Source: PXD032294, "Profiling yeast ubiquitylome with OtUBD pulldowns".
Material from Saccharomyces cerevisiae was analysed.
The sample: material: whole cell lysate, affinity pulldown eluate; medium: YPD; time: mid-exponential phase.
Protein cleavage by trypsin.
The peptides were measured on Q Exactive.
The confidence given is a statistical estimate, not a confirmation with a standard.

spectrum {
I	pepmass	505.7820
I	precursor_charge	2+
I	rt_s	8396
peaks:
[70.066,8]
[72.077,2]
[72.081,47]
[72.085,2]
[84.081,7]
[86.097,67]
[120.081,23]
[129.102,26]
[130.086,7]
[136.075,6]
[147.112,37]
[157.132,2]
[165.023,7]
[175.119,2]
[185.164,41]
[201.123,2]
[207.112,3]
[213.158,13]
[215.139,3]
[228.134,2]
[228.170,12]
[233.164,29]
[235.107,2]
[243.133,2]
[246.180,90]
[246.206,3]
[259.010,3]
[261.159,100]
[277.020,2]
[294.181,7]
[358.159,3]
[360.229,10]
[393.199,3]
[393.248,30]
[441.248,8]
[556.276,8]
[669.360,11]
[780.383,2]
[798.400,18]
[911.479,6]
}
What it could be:
- VLEIDFFK, confident, 99%
Mods: none; Formula: C50H75N9O13; Calculated mass: 1009.5484 Da; Error: +1.0 ppm; Backbone bonds with an ion: 7 of 7
Assigned peaks: 72.081 -> imm(V), 84.081 -> imm(K-NH3), 86.097 -> imm(L/I), 120.081 -> imm(F), 129.102 -> y1-H2O, 130.086 -> y1-NH3, 147.112 -> y1, 185.164 -> a2, 213.158 -> b2, 215.139 -> internal-LE-CO, 243.133 -> internal-LE, 294.181 -> y2, 358.159 -> internal-EID, 441.248 -> y3, 556.276 -> y4, 669.360 -> y5, 780.383 -> y6-H2O, 798.400 -> y6, 911.479 -> y7